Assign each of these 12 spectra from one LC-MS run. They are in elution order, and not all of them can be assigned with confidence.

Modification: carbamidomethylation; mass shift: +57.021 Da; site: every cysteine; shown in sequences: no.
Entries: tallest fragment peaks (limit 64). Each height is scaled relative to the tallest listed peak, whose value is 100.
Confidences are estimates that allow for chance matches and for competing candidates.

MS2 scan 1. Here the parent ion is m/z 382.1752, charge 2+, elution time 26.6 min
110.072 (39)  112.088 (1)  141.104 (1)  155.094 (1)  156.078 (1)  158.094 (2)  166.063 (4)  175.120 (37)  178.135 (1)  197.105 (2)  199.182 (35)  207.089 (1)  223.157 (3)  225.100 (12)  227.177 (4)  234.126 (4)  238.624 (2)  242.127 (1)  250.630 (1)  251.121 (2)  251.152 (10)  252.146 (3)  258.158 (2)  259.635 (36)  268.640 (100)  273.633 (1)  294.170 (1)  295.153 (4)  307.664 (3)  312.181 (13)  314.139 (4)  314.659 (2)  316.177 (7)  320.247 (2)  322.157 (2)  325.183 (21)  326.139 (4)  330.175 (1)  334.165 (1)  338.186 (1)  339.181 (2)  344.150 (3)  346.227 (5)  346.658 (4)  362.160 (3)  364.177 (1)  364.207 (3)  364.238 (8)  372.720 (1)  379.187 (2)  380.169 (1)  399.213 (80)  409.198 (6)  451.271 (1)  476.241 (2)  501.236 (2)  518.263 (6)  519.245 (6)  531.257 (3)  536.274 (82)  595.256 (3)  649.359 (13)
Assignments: 175.120 = y1+; 322.157 = y2+; 595.256 = y5+; 346.658 = y6++; 158.094 = y1-NH3+; 258.158 = y2-CH4SO+; 314.659 = y6-CH4SO++; 141.104 = a2+; 112.088 = immonium R-NH3
Interpretation: APGTDM(ox)R (prob. 90%)
Modifications: oxidation on M6
Calculated mass: 762.3330 Da
Precursor mass error: +3.7 ppm

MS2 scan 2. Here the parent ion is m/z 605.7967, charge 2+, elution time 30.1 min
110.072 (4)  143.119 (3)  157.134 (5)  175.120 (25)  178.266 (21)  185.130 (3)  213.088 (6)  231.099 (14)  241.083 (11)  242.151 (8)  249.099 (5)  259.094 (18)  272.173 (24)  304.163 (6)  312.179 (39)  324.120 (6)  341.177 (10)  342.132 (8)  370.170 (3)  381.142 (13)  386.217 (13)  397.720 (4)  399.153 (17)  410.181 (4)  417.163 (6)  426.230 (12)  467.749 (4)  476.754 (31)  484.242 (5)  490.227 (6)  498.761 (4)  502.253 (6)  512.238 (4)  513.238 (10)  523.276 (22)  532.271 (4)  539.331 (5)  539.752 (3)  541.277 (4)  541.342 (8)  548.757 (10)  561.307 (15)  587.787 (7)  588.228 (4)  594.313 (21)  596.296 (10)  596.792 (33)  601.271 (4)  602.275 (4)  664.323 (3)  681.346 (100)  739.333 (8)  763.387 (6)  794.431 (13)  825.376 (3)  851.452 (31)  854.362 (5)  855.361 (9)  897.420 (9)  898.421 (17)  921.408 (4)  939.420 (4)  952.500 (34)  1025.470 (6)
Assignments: 175.120 = y1+; 272.173 = y2+; 386.217 = y3+; 523.276 = y4+; 594.313 = y5+; 681.346 = y6+; 341.177 = y6++; 794.431 = y7+; 397.720 = y7++; 851.452 = y8+; 426.230 = y8++; 952.500 = y9+; 476.754 = y9++; 541.277 = y10++; 259.094 = b2+; 417.163 = b4+; 825.376 = b8+; 939.420 = b9+; 664.323 = y6-NH3+; 467.749 = y9-H2O++; 532.271 = y10-H2O++; 241.083 = b2-H2O+; 342.132 = b3-H2O+; 399.153 = b4-H2O+; 512.238 = b5-H2O+; 921.408 = b9-H2O+; 231.099 = a2+; 596.792 = p-H2O++; 410.181 = internal SAHN; 110.072 = immonium H
Interpretation: EETGISAHNPR (prob. 99%)
Modifications: none
Calculated mass: 1209.5738 Da
Precursor mass error: +4.2 ppm

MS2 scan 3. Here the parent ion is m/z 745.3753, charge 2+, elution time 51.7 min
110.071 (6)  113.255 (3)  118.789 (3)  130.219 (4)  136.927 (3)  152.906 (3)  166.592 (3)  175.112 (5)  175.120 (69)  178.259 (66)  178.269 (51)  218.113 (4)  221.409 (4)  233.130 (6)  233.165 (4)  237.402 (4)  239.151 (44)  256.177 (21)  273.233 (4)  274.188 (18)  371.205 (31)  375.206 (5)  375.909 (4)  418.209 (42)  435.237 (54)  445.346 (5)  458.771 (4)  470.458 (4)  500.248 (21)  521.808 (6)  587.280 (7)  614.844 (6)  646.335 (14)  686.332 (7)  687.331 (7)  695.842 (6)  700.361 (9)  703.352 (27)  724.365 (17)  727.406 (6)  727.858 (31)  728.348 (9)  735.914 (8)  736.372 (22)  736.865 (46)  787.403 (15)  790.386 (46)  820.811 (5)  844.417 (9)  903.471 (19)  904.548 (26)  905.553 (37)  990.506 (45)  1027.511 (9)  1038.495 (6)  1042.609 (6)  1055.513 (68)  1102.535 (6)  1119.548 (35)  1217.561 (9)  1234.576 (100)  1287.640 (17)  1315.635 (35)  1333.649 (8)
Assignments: 175.120 = y1+; 435.237 = y3+; 646.335 = y5+; 703.352 = y6+; 790.386 = y7+; 903.471 = y8+; 990.506 = y9+; 1119.548 = y10+; 1234.576 = y11+; 695.842 = y12++; 256.177 = b2+; 371.205 = b3+; 500.248 = b4+; 587.280 = b5+; 700.361 = b6+; 787.403 = b7+; 844.417 = b8+; 1055.513 = b10+; 1315.635 = b12+; 418.209 = y3-NH3+; 686.332 = y6-NH3+; 1217.561 = y11-NH3+; 687.331 = y12-NH3++; 239.151 = b2-NH3+; 1038.495 = b10-NH3+; 1287.640 = a12+; 736.372 = p-H2O++; 736.865 = p-NH3++
Interpretation: VRDESISGPNPYR (prob. 99%)
Modifications: none
Calculated mass: 1488.7321 Da
Precursor mass error: +2.6 ppm

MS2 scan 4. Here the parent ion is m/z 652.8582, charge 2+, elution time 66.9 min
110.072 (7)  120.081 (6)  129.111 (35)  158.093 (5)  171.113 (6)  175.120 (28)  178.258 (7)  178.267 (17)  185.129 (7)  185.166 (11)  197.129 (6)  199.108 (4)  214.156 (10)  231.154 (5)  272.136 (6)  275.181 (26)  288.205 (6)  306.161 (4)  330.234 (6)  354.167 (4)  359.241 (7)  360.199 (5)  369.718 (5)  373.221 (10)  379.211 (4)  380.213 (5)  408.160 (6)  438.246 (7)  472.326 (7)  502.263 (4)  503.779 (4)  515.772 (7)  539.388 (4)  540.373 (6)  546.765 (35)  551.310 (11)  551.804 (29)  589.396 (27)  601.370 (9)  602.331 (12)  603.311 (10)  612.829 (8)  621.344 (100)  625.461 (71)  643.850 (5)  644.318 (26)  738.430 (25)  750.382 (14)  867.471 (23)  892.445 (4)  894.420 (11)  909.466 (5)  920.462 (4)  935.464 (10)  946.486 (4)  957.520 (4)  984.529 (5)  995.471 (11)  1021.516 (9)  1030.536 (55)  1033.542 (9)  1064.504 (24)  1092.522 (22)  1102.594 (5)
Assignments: 175.120 = y1+; 360.199 = y3+; 920.462 = y8+; 1021.516 = y9+; 185.129 = b2+; 603.311 = b6+; 158.093 = y1-NH3+; 957.520 = y9-CH4SO+; 502.263 = y9-H2O++; 984.529 = b10-H2O+; 643.850 = p-H2O++
Interpretation: LAVTAM(ox)QTIGQR (prob. 90%)
Modifications: oxidation on M6
Calculated mass: 1303.6918 Da
Precursor mass error: +7.7 ppm
Apparently also in the isolation window: QIEGQFTEPTR (2+), giving 373.221 = y3+; 750.382 = y6+; 935.464 = y8+; 1064.504 = y9+

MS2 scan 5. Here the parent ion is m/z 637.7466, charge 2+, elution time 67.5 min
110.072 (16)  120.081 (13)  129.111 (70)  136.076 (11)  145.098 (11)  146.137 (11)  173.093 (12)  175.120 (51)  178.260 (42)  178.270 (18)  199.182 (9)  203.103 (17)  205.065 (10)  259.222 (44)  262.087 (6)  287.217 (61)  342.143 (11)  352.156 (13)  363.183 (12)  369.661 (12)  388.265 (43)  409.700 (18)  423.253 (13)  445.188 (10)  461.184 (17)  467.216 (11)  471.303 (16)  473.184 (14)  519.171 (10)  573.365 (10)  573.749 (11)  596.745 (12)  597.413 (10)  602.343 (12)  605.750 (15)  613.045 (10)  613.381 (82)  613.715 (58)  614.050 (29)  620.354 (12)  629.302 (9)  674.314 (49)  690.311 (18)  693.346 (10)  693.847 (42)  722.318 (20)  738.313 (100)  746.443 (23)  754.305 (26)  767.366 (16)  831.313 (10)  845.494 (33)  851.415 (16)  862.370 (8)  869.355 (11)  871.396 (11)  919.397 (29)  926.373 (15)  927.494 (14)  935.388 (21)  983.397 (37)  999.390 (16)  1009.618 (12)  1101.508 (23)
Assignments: 175.120 = y1+; 363.183 = y3+; 738.313 = y6+; 369.661 = y6++; 869.355 = y7+; 926.373 = y8+; 983.397 = y9+; 674.314 = y6-CH4SO+; 919.397 = y9-CH4SO+; 342.143 = b5-CH4SO+; 473.184 = b6-CH4SO+; 519.171 = b6-H2O+; 605.750 = p-CH4SO++
Interpretation: SGM(ox)GGMPM(ox)MGMR (prob. 50%); alternatively SGM(ox)GGMPMM(ox)GMR (prob. 45%)

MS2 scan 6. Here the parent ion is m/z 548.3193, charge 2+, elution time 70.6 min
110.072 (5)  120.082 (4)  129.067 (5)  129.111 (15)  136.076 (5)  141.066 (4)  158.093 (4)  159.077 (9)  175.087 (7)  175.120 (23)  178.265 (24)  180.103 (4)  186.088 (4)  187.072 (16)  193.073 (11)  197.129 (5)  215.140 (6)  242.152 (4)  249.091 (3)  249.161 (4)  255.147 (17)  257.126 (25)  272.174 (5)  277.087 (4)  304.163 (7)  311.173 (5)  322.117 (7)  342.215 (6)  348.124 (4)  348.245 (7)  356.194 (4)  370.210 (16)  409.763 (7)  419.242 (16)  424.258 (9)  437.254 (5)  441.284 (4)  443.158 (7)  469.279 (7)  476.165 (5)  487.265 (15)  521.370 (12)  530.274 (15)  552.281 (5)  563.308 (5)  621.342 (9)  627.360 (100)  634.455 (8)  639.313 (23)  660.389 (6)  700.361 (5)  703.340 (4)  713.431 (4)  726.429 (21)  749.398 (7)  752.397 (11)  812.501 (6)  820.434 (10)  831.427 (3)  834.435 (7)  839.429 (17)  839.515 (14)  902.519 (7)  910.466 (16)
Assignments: 175.120 = y1+; 627.360 = y6+; 726.429 = y7+; 839.515 = y8+; 129.067 = b2+; 257.126 = b3+; 370.210 = b4+; 469.279 = b5+; 158.093 = y1-NH3+; 342.215 = a4+; 441.284 = a5+; 356.194 = internal INGA; 424.258 = internal VPIN
Interpretation: AGQLVPINGAR (prob. 99%)
Modifications: none
Calculated mass: 1094.6196 Da
Precursor mass error: +4.0 ppm
Apparently also in the isolation window: GEASLSDVYR (2+), giving 187.072 = b2+; 437.254 = y3+; 552.281 = y4+; 639.313 = y5+; 752.397 = y6+; 839.429 = y7+; 910.466 = y8+

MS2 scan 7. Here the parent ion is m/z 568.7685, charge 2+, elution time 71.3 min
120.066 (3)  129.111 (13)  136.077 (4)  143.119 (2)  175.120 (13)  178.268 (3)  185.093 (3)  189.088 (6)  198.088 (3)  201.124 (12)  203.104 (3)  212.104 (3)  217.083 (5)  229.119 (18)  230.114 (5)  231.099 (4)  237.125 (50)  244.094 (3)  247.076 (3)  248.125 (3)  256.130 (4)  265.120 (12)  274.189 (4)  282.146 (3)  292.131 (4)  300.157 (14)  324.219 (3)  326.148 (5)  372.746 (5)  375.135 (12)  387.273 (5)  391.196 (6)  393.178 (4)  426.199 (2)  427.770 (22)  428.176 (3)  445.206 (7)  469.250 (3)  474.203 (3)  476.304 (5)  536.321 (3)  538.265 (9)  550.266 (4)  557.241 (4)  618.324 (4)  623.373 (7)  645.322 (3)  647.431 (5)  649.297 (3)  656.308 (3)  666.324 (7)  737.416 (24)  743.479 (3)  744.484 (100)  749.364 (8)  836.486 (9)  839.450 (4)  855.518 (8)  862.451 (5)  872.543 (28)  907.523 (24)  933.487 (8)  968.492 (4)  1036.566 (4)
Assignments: 120.066 = y1+; 248.125 = y2+; 247.076 = b2+; 375.135 = b3+; 474.203 = b4+; 230.114 = y2-H2O+; 231.099 = y2-NH3+; 445.206 = y5-H2O+; 645.322 = y7-H2O+; 557.241 = b5-H2O+; 656.308 = b6-H2O+
Interpretation: MDQVTVGGTQT (prob. 90%)
Modifications: none
Calculated mass: 1135.5179 Da
Precursor mass error: +4.0 ppm

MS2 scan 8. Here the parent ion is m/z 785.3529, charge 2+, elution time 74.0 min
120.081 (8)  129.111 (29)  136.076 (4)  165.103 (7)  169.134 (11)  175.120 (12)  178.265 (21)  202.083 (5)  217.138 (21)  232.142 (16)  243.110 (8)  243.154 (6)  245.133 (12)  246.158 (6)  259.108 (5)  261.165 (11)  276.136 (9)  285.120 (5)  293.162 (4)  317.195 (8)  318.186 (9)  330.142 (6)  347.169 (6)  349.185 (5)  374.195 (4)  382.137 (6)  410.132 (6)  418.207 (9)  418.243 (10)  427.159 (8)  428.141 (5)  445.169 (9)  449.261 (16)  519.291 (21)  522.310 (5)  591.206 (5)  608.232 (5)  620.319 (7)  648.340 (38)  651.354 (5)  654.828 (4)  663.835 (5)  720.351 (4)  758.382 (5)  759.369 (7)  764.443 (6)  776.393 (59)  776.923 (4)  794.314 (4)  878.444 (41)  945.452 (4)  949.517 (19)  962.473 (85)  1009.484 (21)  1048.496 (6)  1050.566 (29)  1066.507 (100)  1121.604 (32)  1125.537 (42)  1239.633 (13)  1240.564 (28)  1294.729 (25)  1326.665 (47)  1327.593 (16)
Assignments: 175.120 = y1+; 246.158 = y2+; 317.195 = y3+; 418.243 = y4+; 519.291 = y5+; 648.340 = y6+; 776.393 = y7+; 962.473 = y8+; 1125.537 = y9+; 1240.564 = y10+; 1327.593 = y11+; 243.110 = b3+; 330.142 = b4+; 445.169 = b5+; 608.232 = b6+; 794.314 = b7+; 758.382 = y7-H2O+; 759.369 = y7-NH3+; 945.452 = y8-NH3+; 427.159 = b5-H2O+; 428.141 = b5-NH3+; 591.206 = b6-NH3+; 136.076 = immonium Y
Interpretation: AGNSDYWQETTAAR (prob. 99%)
Modifications: none
Calculated mass: 1568.6855 Da
Precursor mass error: +3.6 ppm

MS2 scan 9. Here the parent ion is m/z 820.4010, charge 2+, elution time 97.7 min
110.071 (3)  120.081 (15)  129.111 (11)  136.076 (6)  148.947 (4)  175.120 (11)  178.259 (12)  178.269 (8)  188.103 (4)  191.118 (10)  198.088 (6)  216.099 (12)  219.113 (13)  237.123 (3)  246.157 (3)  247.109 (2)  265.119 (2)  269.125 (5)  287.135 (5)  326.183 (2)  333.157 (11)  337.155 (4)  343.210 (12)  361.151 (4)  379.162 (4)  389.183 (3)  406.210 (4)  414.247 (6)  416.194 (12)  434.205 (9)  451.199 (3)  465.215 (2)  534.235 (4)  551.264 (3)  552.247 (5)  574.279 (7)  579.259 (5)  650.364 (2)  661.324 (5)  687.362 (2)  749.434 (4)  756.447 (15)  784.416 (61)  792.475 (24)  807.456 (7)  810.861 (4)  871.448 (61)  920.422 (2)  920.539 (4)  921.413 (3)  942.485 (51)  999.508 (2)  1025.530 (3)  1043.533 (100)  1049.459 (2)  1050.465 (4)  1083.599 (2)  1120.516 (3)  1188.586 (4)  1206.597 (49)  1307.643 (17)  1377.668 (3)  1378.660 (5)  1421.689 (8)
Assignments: 175.120 = y1+; 246.157 = y2+; 343.210 = y3+; 414.247 = y4+; 574.279 = y5+; 687.362 = y6+; 784.416 = y7+; 871.448 = y8+; 942.485 = y9+; 1043.533 = y10+; 1206.597 = y11+; 1307.643 = y12+; 1421.689 = y13+; 219.113 = b2+; 333.157 = b3+; 434.205 = b4+; 326.183 = y3-NH3+; 1025.530 = y10-H2O+; 1188.586 = y11-H2O+; 416.194 = b4-H2O+; 579.259 = b5-H2O+; 191.118 = a2+; 406.210 = a4+; 188.103 = internal NT-CO; 198.088 = internal NT-H2O; 216.099 = internal NT; 237.123 = internal TY-CO; 247.109 = internal TY-H2O; 265.119 = internal TY; 269.125 = internal ANT-H2O; 287.135 = internal ANT; 361.151 = internal NTY-H2O; 379.162 = internal NTY; 120.081 = immonium F; 136.076 = immonium Y
Interpretation: FANTYTASPLCAPAR (prob. 99%)
Modifications: only the fixed ones
Calculated mass: 1638.7824 Da
Precursor mass error: +3.1 ppm

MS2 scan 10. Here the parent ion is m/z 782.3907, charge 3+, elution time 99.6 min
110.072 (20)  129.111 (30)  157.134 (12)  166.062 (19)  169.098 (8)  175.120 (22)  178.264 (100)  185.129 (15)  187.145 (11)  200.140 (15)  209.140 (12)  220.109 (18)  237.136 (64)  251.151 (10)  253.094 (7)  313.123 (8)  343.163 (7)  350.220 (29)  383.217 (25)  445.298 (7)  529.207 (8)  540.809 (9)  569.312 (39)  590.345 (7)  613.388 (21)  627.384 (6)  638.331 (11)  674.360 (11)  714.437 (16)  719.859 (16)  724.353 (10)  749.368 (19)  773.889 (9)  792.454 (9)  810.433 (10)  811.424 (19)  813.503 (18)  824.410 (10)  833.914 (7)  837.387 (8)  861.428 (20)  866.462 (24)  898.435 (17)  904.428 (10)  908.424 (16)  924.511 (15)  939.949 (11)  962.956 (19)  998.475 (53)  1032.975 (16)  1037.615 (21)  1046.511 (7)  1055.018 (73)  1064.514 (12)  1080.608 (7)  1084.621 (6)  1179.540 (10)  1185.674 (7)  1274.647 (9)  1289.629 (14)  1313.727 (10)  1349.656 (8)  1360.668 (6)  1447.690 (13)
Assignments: 175.120 = y1+; 383.217 = y3+; 569.312 = y9++; 719.859 = y12++; 833.914 = y14++; 898.435 = y15++; 962.956 = y16++; 998.475 = y17++; 1055.018 = y18++; 749.368 = y19+++; 237.136 = b2+; 350.220 = b3+; 1046.511 = y18-NH3++; 209.140 = a2+; 110.072 = immonium H
Interpretation: VHLAEEIDEGDLREQLDHAR (prob. 90%)
Modifications: none
Calculated mass: 2344.1408 Da
Precursor mass error: +4.1 ppm
Apparently also in the isolation window: ALVGEACTVSASYDLHGNVTQR (3+), giving 185.129 = b2+; 674.360 = y6+; 811.424 = y7+; 924.511 = y8+; 1289.629 = y11+; 1360.668 = y12+; 1447.690 = y13+

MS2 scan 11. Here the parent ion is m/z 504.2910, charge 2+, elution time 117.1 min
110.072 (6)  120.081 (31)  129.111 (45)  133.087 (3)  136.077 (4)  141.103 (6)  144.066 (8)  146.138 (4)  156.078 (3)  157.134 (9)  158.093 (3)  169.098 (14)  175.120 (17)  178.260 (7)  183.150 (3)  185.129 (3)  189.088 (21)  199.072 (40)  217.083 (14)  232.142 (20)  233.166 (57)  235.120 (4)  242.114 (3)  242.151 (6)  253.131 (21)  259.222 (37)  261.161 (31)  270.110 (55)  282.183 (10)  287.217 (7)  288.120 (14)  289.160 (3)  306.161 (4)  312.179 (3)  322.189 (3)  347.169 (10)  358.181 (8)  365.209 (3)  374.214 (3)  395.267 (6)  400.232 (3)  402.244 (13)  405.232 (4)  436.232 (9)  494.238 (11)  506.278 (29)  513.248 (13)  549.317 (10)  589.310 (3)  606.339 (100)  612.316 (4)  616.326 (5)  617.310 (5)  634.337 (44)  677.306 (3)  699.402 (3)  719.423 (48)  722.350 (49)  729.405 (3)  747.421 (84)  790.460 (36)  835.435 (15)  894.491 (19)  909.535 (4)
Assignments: 175.120 = y1+; 306.161 = y2+; 405.232 = y3+; 506.278 = y4+; 634.337 = y5+; 747.421 = y6+; 374.214 = y6++; 894.491 = y7+; 261.161 = b2+; 158.093 = y1-NH3+; 616.326 = y5-H2O+; 617.310 = y5-NH3+; 729.405 = y6-H2O+; 365.209 = y6-H2O++; 233.166 = a2+; 120.081 = immonium F
Interpretation: LFLQTVMR (prob. 99%)
Modifications: none
Calculated mass: 1006.5634 Da
Precursor mass error: +4.0 ppm
Apparently also in the isolation window: DTALGLNFR (2+), giving 217.083 = b2+; 288.120 = b3+; 322.189 = y2+; 436.232 = y3+; 549.317 = y4+; 606.339 = y5+; 719.423 = y6+; 790.460 = y7+

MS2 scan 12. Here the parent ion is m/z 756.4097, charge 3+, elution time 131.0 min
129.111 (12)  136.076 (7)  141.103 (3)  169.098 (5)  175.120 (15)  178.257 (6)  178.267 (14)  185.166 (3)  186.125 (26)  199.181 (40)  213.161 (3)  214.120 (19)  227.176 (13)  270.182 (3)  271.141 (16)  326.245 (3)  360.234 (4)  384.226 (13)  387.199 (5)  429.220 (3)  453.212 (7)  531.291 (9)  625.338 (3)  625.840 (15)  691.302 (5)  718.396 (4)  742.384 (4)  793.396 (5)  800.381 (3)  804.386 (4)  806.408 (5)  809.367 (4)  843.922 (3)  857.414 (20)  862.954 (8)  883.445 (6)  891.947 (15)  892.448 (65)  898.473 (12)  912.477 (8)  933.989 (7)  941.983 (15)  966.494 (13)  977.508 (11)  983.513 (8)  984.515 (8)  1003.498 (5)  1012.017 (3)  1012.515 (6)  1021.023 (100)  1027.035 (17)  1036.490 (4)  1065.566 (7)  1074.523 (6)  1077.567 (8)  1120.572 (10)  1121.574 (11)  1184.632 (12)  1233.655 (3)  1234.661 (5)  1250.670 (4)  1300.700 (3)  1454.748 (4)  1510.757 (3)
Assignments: 175.120 = y1+; 531.291 = y4+; 857.414 = y7+; 742.384 = y12++; 806.408 = y13++; 862.954 = y14++; 898.473 = y15++; 933.989 = y16++; 977.508 = y17++; 1021.023 = y18++; 1077.567 = y19++; 227.176 = b2+; 1012.017 = y18-H2O++; 1012.515 = y18-NH3++; 199.181 = a2+
Interpretation: IISSAALQILERDPNDEQVR (prob. 70%); alternatively IISSAALQLLERDPNDEQVR (prob. 30%)
Apparently also in the isolation window: NVGLVPTMGYLHAGHMELVAR (3+), giving 214.120 = b2+; 271.141 = b3+; 384.226 = b4+; 718.396 = y6+; 912.477 = y8+; 983.513 = y9+; 1120.572 = y10+; 1233.655 = y11+

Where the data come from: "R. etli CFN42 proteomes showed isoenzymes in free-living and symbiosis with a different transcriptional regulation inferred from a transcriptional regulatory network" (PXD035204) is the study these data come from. The specimen is from Rhizobium etli CFN 42. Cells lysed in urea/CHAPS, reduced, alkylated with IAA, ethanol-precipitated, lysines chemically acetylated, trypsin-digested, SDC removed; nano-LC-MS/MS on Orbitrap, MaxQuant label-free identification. Recorded for this sample: strain: CFN42; material: bacteroids from root nodules; setting: symbiosis with Phaseolus vulgaris; time: 18 days post-inoculation. The proteins underwent trypsin digestion. For these measurements the instrument was LTQ and fragmentation was done by HCD.